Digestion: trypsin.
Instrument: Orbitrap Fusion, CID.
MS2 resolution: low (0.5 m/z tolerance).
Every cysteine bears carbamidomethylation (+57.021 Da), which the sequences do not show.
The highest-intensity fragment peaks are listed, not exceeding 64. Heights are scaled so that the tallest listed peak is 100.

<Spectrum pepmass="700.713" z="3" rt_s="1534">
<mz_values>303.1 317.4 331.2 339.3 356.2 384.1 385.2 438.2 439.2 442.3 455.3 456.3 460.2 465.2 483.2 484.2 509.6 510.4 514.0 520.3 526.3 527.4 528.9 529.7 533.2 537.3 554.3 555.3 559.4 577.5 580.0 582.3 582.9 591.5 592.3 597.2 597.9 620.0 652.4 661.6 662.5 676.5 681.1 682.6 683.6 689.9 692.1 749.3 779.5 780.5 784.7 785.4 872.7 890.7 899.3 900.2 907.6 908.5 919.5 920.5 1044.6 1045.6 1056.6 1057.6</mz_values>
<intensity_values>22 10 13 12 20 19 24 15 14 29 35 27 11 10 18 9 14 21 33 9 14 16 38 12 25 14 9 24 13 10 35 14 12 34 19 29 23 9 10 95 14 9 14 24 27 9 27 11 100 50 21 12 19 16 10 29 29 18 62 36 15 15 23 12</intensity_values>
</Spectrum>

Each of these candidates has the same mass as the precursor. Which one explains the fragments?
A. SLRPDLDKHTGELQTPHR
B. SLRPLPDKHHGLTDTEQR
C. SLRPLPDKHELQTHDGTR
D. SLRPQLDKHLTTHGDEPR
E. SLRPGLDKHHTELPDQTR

B, sequence SLRPLPDKHHGLTDTEQR. Counting the matched b and y ions gives 6 for A, 18 for B, 8 for C, 3 for D and 2 for E.

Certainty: near certain, 99%
Fragment matches: 779.5 [b7]; 661.6 [y11++]; 919.5 [y8]; 780.5 [b7 M+1]; 528.9 [y9++]; 920.5 [y8 M+1]; 591.5 [b10++]; 514.0 [b9-H2O++]; 907.6 [b8]; 597.2 [y10++]; 533.2 [y4]; 1056.6 [y9]; 303.1 [y2]; 784.7 [b14++]; 872.7 [y15++]; 908.5 [b8 M+1]; 1044.6 [b9]; 1057.6 [y9 M+1]; 749.3 [y6]; 676.5 [b12++]; 620.0 [b11++]